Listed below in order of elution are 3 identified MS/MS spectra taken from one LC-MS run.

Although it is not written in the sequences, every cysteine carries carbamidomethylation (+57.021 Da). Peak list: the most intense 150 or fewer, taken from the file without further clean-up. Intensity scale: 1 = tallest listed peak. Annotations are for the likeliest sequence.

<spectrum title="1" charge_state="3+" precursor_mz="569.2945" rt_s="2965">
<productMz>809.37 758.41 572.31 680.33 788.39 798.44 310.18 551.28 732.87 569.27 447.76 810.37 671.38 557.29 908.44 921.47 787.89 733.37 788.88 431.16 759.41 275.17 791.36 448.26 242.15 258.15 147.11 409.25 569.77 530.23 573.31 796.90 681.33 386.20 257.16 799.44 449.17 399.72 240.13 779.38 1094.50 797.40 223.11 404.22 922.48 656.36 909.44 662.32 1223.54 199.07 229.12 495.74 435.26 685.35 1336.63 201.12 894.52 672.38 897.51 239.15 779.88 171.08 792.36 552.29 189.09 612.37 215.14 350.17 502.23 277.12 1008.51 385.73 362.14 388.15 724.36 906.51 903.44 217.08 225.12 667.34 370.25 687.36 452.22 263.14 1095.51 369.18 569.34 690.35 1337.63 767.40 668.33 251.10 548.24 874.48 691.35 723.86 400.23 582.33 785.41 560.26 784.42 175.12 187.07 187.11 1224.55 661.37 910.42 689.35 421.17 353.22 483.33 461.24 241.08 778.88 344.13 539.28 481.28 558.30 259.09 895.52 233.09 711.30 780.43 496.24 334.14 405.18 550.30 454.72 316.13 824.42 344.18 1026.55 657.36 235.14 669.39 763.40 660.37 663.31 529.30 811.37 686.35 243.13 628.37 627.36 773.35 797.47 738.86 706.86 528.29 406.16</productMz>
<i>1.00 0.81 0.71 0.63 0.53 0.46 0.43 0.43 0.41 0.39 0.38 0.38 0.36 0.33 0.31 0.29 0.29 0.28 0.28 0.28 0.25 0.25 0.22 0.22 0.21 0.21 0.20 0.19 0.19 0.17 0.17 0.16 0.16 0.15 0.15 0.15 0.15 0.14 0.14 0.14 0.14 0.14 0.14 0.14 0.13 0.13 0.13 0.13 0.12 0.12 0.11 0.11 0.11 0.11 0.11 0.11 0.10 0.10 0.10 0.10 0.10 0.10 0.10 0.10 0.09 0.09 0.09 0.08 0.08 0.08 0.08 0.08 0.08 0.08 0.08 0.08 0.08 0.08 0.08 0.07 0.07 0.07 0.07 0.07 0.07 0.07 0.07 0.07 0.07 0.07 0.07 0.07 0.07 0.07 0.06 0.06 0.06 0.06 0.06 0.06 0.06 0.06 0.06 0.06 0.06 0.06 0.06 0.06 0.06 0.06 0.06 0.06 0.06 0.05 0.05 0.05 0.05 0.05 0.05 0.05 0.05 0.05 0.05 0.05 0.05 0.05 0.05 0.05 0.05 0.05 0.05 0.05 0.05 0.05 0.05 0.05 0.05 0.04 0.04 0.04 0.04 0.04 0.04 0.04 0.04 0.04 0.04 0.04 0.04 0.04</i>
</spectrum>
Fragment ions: 147.11 [y1], 275.17 [y2], 404.22 [y3], 551.28 [y4], 680.33 [y5], 809.37 [y6], 908.44 [y7], 454.72 [y7++], 1094.50 [y9], 1223.54 [y10], 1336.63 [y11], 732.87 [y12++], 796.90 [y13++], 242.15 [b2], 370.25 [b3], 483.33 [b4], 612.37 [b5], 669.39 [b6], 798.44 [b7], 399.72 [b7++], 897.51 [b8], 1026.55 [b9], 257.16 [y2-H2O], 258.15 [y2-NH3], 386.20 [y3-H2O], 662.32 [y5-H2O], 791.36 [y6-H2O], 723.86 [y12-H2O++], 724.36 [y12-NH3++], 787.89 [y13-H2O++], 788.39 [y13-NH3++], 225.12 [b2-NH3], 353.22 [b3-NH3], 780.43 [b7-H2O], 187.07 [int. EG], 201.12 [int. EV-CO], 215.14 [int. LE-CO], 229.12 [int. EV], 241.08 [int. EE-H2O], 243.13 [int. LE], 259.09 [int. EE], 277.12 [int. EF], 388.15 [int. EEF-H2O], 405.18 [int. FEQ], 406.16 [int. EEF], 400.23 [b7++ 13C], 552.29 [y4 13C], 681.33 [y5 13C], 733.37 [y12++ 13C], 788.88 [y13-NH3++ 13C], 792.36 [y6-H2O 13C], 797.40 [y13++ 13C], 799.44 [b7 13C], 810.37 [y6 13C], 909.44 [y7 13C], 1095.51 [y9 13C], 1224.55 [y10 13C], 1337.63 [y11 13C]
Proposed sequence: IQKLEGEVEEFEQK (confident)
Another precursor seems to contribute: ESYSVYVYK (2+), giving 217.08 [b2], 310.18 [y2], 409.25 [y3], 572.31 [y4], 671.38 [y5], 758.41 [y6], 921.47 [y7], 1008.51 [y8]

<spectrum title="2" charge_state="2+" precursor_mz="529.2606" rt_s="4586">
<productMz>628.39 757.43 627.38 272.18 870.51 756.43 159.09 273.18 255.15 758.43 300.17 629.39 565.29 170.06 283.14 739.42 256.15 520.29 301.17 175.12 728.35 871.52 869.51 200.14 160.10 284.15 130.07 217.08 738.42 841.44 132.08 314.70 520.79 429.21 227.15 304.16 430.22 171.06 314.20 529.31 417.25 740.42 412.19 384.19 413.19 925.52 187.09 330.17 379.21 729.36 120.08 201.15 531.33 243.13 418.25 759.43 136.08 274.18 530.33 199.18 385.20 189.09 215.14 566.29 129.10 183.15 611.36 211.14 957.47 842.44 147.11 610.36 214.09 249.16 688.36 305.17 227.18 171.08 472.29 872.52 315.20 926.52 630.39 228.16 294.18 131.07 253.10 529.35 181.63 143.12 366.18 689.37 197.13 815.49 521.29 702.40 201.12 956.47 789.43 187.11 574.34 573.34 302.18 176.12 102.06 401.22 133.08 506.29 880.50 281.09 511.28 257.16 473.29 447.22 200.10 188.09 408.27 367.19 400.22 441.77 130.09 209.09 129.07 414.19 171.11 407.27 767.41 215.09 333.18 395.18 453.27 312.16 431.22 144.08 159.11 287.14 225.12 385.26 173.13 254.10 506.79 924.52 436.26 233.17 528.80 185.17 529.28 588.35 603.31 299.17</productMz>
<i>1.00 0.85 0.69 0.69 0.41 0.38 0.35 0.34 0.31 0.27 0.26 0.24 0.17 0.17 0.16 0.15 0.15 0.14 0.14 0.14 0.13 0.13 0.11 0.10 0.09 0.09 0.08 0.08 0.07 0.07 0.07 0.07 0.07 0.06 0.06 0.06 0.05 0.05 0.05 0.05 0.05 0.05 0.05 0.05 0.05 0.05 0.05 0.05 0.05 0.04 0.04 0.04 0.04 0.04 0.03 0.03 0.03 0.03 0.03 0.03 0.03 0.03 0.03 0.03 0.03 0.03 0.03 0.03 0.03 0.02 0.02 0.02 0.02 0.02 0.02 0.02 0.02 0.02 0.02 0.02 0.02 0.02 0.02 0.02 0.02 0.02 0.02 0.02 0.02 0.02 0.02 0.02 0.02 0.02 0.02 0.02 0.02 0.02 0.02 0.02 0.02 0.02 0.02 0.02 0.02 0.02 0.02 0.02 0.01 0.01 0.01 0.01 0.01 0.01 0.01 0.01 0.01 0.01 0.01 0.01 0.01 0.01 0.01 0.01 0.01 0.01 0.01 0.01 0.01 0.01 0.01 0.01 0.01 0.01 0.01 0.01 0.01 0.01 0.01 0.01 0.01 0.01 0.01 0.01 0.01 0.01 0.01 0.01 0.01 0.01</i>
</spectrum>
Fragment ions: 379.21 [y3], 565.29 [y4], 283.14 [y4++], 728.35 [y5], 841.44 [y6], 956.47 [y7], 217.08 [b2], 330.17 [b3], 312.16 [b3-H2O], 189.09 [a2], 120.08 [imm(F)], 136.08 [imm(Y)], 159.09 [imm(W)], 160.10 [imm(W) 13C], 566.29 [y4 13C], 729.36 [y5 13C], 842.44 [y6 13C]
Proposed sequence: TDLYWGRF (fairly confident)
Another precursor seems to contribute: ILAQVVGDVDTSLPR (3+), giving 175.12 [y1], 227.18 [b2], 385.26 [y3], 472.29 [y4], 573.34 [y5], 688.36 [y6]

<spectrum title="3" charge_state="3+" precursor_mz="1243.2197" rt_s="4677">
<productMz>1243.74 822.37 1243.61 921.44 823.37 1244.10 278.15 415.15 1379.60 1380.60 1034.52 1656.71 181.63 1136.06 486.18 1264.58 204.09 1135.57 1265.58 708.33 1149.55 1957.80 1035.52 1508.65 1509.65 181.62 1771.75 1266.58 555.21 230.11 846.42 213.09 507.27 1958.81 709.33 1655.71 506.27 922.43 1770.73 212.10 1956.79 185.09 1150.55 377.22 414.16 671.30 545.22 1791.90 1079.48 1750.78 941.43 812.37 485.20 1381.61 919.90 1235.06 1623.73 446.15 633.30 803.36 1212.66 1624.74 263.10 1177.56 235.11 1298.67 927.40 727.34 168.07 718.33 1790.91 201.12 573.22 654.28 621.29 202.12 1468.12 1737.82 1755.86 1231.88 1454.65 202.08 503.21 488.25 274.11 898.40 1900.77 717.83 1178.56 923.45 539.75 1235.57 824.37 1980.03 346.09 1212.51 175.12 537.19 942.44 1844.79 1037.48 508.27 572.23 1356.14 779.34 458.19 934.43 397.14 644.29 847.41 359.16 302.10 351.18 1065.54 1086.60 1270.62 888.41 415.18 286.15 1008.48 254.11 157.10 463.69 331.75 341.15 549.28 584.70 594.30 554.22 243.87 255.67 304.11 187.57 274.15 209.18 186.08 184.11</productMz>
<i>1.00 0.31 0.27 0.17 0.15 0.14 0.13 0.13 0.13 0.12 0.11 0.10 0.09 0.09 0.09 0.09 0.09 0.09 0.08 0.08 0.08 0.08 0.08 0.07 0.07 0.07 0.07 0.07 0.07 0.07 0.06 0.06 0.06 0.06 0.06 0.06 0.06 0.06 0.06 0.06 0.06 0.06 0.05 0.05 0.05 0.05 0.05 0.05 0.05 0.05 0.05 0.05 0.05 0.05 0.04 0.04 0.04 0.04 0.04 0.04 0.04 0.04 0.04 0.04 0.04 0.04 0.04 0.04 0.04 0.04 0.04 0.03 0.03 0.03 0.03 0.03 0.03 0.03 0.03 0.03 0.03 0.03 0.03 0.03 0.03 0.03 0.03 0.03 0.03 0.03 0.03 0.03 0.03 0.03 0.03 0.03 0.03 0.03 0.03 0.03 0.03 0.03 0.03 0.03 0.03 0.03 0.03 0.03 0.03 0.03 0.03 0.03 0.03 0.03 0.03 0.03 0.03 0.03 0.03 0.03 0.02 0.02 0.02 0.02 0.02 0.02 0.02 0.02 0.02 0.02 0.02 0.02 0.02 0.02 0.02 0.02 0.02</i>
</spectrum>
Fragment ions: 278.15 [y2], 377.22 [y3], 506.27 [y4], 621.29 [y5], 708.33 [y6], 822.37 [y7], 921.44 [y8], 1034.52 [y9], 1149.55 [y10], 1264.58 [y11], 1379.60 [y12], 1508.65 [y13], 1655.71 [y14], 1770.73 [y15], 1956.79 [y17], 230.11 [b2], 503.21 [b5], 488.25 [y4-H2O], 212.10 [b2-H2O], 213.09 [b2-NH3], 414.16 [b4-H2O], 415.15 [b4-NH3], 485.20 [b5-H2O], 486.18 [b5-NH3], 572.23 [b6-H2O], 573.22 [b6-NH3], 671.30 [b7-H2O], 941.43 [b10-H2O], 1079.48 [b11-NH3], 539.75 [b11-H2O++], 1177.56 [b12-H2O], 727.34 [b15-NH3++], 202.12 [a2], 157.10 [int. VG], 201.12 [int. SL], 202.08 [int. NS], 235.11 [int. DF-CO], 263.10 [int. DF], 274.11 [int. SDA], 302.10 [int. GED], 304.11 [int. TSD], 346.09 [int. DDD], 351.18 [int. VNH], 446.15 [int. NSDE], 709.33 [y6 13C], 823.37 [y7 13C], 922.43 [y8 13C], 923.45 [y8 13C2], 942.44 [b10-H2O 13C], 1035.52 [y9 13C], 1150.55 [y10 13C], 1178.56 [b12-H2O 13C], 1265.58 [y11 13C], 1266.58 [y11 13C2], 1380.60 [y12 13C], 1381.61 [y12 13C2], 1509.65 [y13 13C], 1656.71 [y14 13C], 1957.80 [y17 13C], 1958.81 [y17 13C2]
Proposed sequence: QTSDASVGVNHVSSTTSLGEDFEDDDLVNSDEVMK (confident)

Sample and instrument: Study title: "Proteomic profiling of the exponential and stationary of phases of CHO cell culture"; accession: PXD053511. Sample origin: Cricetulus griseus. Cells treated briefly with cycloheximide, pelleted, RIPA lysis with sonication, semi-automated SP3 tryptic digestion; nano-LC C18 (50 cm PepMap) 140 min gradient, Orbitrap Eclipse positive-mode DDA with HCD, Orbitrap MS2. Enzymatic digestion was performed using trypsin. For these measurements the instrument was Orbitrap Eclipse and fragmentation was done by HCD.